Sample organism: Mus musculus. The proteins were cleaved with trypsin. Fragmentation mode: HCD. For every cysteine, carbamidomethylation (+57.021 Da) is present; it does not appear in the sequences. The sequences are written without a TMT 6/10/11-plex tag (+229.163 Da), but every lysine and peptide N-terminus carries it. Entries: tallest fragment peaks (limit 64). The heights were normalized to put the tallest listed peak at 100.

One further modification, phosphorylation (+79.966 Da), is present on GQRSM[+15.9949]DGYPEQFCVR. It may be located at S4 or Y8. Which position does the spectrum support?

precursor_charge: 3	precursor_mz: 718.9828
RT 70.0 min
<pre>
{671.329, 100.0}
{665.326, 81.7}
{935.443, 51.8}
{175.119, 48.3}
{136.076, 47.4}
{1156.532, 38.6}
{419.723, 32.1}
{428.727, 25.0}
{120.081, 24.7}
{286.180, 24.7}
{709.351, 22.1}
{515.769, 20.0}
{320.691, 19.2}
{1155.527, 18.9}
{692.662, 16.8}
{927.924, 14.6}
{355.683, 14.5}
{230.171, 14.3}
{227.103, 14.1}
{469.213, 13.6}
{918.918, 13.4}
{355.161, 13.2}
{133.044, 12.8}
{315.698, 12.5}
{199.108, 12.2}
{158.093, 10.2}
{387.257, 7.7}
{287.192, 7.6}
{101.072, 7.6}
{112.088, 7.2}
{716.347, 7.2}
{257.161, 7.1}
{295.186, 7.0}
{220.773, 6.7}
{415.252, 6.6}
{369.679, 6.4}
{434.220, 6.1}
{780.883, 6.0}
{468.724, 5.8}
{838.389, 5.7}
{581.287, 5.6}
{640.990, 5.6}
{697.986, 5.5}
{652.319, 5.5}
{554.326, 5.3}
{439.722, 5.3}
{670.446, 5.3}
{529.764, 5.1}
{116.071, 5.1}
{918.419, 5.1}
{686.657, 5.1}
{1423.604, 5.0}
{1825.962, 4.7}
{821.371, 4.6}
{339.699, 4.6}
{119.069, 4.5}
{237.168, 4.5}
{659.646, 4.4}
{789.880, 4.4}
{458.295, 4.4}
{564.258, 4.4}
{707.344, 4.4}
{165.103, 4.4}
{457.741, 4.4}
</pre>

The modification is assigned to S4: GQRS[+79.9663]M[+15.9949]DGYPEQFCVR. A fit to b4++ at 369.679 and y9+ at 1155.527 is obtained with S4 and not with Y8.

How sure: confident
Annotated peaks:
  935.443 y7+
  175.119 y1+
  136.076 immonium Y
  120.081 immonium F
  286.180 b3++
  709.351 y5+
  320.691 b4-H3PO4++
  1155.527 y9+
  230.171 tag ion
  355.161 int(PEQ)
  133.044 immonium C(cam)
  158.093 y1-NH3+
  387.257 a2+
  287.192 b1+
  101.072 immonium Q
  112.088 immonium R-NH3
  257.161 y2-NH3+
  415.252 b2+
  369.679 b4++
  434.220 y3+
  838.389 y6+
  581.287 y4+
  554.326 b3-NH3+
  918.419 y7-NH3+
  564.258 y4-NH3+